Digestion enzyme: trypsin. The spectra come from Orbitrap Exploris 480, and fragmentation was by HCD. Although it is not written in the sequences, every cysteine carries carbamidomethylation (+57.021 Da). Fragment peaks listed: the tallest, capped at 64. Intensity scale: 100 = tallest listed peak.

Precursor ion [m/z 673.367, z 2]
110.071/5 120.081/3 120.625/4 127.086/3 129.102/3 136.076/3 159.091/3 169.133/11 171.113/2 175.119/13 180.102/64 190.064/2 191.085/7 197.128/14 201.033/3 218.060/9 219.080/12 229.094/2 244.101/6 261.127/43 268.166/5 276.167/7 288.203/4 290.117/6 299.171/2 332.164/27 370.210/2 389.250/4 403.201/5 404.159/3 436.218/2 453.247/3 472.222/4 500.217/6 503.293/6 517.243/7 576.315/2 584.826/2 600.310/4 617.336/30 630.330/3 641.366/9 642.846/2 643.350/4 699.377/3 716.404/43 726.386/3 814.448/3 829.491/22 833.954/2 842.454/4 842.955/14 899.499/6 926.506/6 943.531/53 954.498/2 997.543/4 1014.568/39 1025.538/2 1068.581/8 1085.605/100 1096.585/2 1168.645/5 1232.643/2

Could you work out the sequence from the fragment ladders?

A neutral mass of 1344.719 Da follows from the precursor at m/z 673.367 with charge 2+.

y ions, from the C-terminus, starting at water plus a proton (19.018):
y1 175.119: +156.101 = R
y2 276.167: +101.048 = T
y3 389.250: +113.083 = L/I
y4 503.293: +114.043 = N
y5 617.336: +114.043 = N
y6 716.404: +99.068 = V
y7 829.491: +113.087 = L/I
y8 943.531: +114.040 = N
y9 1014.568: +71.037 = A
y10 1085.605: +71.037 = A
y11 1232.643: +147.038 = M(+15.99)
Going from the last y ion to the whole peptide (MH+): 113.08 = L/I

b series, N-terminal end first, starting from the mass of a proton (1.007):
b2 261.127: +260.120 = a gap that may be L/I + M(+15.99), or P + Y (this step gives no order)
b3 332.164: +71.037 = A
b4 403.201: +71.037 = A
b5 517.243: +114.042 = N
b6 630.330: +113.087 = L/I

The match is IM[Oxidation]AANLVNNLTR (calculated mass 1344.718 Da). Note that the steps do not separate L from I.

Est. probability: 99%
Annotated peaks:
175.119 y1
191.085 internal M[Oxidation]A-CO
197.128 b2-CH4SO
219.080 internal M[Oxidation]A
229.094 internal NN
261.127 b2
268.166 b3-CH4SO
276.167 y2
290.117 internal M[Oxidation]AA
299.171 internal ANL
332.164 b3
370.210 internal AANL
389.250 y3
403.201 b4
404.159 internal M[Oxidation]AAN
453.247 b5-CH4SO
500.217 b5-NH3
503.293 y4
517.243 b5
600.310 y5-NH3
617.336 y5
630.330 b6
641.366 precursor-CH4SO++
699.377 y6-NH3
716.404 y6
829.491 y7
926.506 y8-NH3
943.531 y8
997.543 y9-NH3
1014.568 y9
1068.581 y10-NH3
1085.605 y10
1168.645 y11-CH4SO
1232.643 y11